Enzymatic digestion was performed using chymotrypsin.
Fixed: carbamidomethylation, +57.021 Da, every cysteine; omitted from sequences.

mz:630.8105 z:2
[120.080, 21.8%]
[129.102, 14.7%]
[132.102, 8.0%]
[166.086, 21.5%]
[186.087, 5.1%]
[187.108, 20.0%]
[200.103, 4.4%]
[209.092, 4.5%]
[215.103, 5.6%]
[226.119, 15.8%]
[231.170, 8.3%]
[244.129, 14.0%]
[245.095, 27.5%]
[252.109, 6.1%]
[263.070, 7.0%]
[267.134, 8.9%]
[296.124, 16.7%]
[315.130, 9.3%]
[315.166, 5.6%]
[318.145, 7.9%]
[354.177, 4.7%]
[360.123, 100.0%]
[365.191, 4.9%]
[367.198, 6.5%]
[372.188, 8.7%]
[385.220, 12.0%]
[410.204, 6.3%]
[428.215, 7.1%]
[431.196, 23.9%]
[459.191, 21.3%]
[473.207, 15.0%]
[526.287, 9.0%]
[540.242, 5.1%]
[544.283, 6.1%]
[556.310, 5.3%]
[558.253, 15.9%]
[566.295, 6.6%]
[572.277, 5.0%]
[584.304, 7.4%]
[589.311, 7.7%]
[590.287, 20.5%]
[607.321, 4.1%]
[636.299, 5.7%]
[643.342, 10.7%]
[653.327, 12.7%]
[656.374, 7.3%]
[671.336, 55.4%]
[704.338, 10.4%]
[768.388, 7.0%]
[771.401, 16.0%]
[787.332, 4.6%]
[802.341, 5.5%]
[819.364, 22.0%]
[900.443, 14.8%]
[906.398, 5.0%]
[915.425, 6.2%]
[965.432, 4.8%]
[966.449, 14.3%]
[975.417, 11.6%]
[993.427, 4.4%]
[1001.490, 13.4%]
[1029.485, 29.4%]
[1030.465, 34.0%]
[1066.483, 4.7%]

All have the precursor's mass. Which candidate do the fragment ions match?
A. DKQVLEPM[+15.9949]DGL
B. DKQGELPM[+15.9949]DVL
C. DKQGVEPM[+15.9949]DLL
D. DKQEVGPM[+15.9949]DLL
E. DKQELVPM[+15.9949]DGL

Answer: B

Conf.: confident
What each peak is: y1 (132.10) | y2 (231.17) | y5 (590.29) | b2 (244.13) | b3 (372.19) | b5 (558.25) | b6 (671.34) | b7 (768.39) | b8 (915.43) | y5-64 (526.29) | y5-18 (572.28) | b2-18 (226.12) | b3-18 (354.18) | b5-18 (540.24) | b6-18 (653.33) | b9-64 (966.45) | a6 (643.34) | int QGE (315.13) | int PM[+15.9949]D (360.12) | int QGEL (428.22) | int PM[+15.9949]DV (459.19) | int LPM[+15.9949]D (473.21)